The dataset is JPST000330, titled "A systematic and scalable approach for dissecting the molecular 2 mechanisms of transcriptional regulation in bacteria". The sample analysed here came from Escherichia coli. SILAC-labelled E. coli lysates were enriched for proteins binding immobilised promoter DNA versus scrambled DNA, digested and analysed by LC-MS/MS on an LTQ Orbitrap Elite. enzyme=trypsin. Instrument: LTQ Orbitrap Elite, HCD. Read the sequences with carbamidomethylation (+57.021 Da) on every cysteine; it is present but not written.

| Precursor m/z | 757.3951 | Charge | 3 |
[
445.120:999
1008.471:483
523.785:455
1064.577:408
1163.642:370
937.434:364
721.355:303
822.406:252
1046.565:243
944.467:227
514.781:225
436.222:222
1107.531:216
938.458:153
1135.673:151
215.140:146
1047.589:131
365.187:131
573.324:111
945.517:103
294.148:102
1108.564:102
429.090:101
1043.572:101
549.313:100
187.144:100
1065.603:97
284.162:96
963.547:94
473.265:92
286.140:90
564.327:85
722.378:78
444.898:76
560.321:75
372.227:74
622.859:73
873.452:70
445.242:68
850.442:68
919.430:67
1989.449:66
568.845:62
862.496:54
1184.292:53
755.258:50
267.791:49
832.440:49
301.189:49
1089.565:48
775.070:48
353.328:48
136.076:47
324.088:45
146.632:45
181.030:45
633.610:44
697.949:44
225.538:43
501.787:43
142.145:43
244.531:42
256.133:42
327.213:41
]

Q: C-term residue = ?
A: Lysine (K).

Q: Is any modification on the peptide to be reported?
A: Yes, modified as follows: oxidation on M20.

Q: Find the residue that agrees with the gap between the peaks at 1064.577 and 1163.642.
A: It works out to 99.065, which fits valine (V) (residue mass 99.068).

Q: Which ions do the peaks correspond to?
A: y2 +M[+15.9949]K at 294.15 | y3 +A at 365.19 | y4 +A at 436.22 | y5 +I at 549.31 | y7 +GD at 721.36 | y8 +T at 822.41 | y9 +D at 937.43 | y10 +A at 1008.47 | y11 +V at 1107.53 | b2 +LT at 215.14 | b9 at 1064.58 | b10 +V at 1163.64 | y3-CH4SO at 301.19 | y4-CH4SO at 372.23 | y9-H2O at 919.43 | y10-CH4SO at 944.47 | b3-H2O at 284.16 | b8-H2O at 945.52 | b8-H2O^2 at 473.27 | b9-H2O at 1046.57 | b9-H2O^2 at 523.79 | b10-H2O^2 at 573.32 | b11-H2O^2 at 622.86 | a2 at 187.14 | internal VAD at 286.14 | immonium Y at 136.08

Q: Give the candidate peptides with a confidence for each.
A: LTSLRQYTTVVADTGDIAAM[+15.9949]K (very high)